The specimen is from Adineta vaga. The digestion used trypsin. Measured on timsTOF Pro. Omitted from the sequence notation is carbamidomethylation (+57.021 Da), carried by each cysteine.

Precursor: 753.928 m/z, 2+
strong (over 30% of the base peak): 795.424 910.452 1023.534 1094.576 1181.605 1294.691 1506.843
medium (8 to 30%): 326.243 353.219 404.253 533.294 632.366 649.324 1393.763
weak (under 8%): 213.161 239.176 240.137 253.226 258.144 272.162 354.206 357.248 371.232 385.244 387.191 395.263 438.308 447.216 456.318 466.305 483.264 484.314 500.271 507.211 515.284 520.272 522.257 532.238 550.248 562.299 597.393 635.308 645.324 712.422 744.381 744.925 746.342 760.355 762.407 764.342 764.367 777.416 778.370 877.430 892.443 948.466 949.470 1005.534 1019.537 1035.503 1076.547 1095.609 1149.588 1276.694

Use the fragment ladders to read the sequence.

With m/z 753.928 and charge 2+, the precursor has a neutral mass of 1505.841 Da.

Reading the y ions from the C-terminus, with water plus a proton (19.018) as the start:
y ion 404.253: +385.235 = a gap of unknown composition
y ion 533.294: +129.041 = E
y ion 632.366: +99.072 = V
y ion 795.424: +163.058 = Y
y ion 910.452: +115.028 = D
y ion 1023.534: +113.082 = L/I
y ion 1094.576: +71.042 = A
y ion 1181.605: +87.029 = S
y ion 1294.691: +113.086 = L/I
y ion 1393.763: +99.072 = V
Last y -> MH+ (whole peptide): 113.09 = L/I

b-ion ladder, read starting at the N-terminus, from a single proton (1.007):
b2 213.161: +212.154 = a gap consistent with L/I + V
b3 326.243: +113.082 = L/I
b5 484.314: +158.071 = a gap consistent with A + S, or G + T
b6 597.393: +113.079 = L/I
b7 712.422: +115.029 = D

Reading, N- to C-terminus: LVLSALDYVE<385.235> (unresolved stretches are given as masses). Leu and Ile weigh the same, so both are written L.

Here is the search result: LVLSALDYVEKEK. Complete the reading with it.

- KEK: calculated 385.233, observed 385.235
The whole peptide comes to 1505.834 Da, against 1505.841 measured.

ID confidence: 99%
Fragment matches:
404.253 y3+
533.294 y4+
632.366 y5+
795.424 y6+
910.452 y7+
1023.534 y8+
1094.576 y9+
1181.605 y10+
1294.691 y11+
1393.763 y12+
213.161 b2+
326.243 b3+
484.314 b5+
597.393 b6+
712.422 b7+
258.144 y2-H2O+
515.284 y4-H2O+
777.416 y6-H2O+
892.443 y7-H2O+
447.216 y7-NH3++
1005.534 y8-H2O+
1076.547 y9-H2O+
1276.694 y11-H2O+
395.263 b4-H2O+
466.305 b5-H2O+
456.318 a5+
744.925 precursor-H2O++
1506.843 precursor+
272.162 int LSA
371.232 int VLSA
385.244 int LSAL
387.191 int EKE
507.211 int DYVE